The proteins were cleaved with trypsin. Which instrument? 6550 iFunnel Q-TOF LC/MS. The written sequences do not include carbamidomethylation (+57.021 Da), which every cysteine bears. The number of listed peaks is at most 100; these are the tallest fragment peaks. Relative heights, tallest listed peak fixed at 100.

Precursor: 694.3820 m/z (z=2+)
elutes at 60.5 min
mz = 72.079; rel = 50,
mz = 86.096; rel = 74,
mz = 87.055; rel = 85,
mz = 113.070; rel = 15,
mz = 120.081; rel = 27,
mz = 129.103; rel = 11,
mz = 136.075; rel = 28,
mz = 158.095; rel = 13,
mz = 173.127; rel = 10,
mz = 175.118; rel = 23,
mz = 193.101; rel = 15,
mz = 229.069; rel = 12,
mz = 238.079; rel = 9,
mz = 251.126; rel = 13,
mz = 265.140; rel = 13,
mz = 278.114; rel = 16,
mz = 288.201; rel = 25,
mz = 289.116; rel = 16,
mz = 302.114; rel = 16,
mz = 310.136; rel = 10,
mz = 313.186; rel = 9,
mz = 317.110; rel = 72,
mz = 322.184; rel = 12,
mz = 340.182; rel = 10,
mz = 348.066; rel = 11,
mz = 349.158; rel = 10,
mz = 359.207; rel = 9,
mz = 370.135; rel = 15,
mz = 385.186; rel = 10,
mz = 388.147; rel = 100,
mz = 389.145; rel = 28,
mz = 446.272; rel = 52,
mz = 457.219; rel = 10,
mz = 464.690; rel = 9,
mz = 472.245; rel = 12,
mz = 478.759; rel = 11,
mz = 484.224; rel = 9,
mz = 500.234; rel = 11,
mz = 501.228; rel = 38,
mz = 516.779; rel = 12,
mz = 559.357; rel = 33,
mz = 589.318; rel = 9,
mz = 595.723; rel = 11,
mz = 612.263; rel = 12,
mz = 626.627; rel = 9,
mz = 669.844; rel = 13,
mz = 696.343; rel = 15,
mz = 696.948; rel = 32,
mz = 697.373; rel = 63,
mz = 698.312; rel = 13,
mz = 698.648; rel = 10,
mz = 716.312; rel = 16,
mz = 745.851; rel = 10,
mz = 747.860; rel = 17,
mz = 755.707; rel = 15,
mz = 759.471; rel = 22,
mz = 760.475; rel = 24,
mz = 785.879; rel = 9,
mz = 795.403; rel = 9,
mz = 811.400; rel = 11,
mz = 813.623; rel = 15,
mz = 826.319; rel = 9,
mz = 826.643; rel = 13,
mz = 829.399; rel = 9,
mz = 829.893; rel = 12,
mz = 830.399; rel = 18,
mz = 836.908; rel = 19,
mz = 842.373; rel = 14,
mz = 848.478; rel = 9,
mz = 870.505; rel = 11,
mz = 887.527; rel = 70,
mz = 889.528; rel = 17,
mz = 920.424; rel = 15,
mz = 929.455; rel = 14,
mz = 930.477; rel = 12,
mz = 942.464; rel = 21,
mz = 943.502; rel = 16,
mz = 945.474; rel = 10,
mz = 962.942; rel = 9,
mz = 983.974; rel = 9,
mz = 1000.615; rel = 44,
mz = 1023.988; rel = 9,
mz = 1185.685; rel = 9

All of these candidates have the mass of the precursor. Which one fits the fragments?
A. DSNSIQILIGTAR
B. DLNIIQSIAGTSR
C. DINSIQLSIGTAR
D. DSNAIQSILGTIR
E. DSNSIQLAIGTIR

Option D. The number of matched b and y ions is 3 for A, 1 for B, 1 for C, 13 for D and 7 for E.

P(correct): 90%
Explained peaks: {"86.10": "imm L/I", "87.06": "imm N", "158.10": "y1-NH3+", "175.12": "y1+", "288.20": "y2+", "289.12": "a3+", "313.19": "internal AIQ", "317.11": "b3+", "370.14": "b4-H2O+", "388.15": "b4+", "446.27": "y4+", "501.23": "b5+", "559.36": "y5+", "612.26": "b6-NH3+", "698.31": "b7-H2O+", "716.31": "b7+", "759.47": "y7+", "811.40": "b8-H2O+", "829.40": "b8+", "870.51": "y8-NH3+", "887.53": "y8+", "1000.62": "y9+", "1185.69": "y11+"}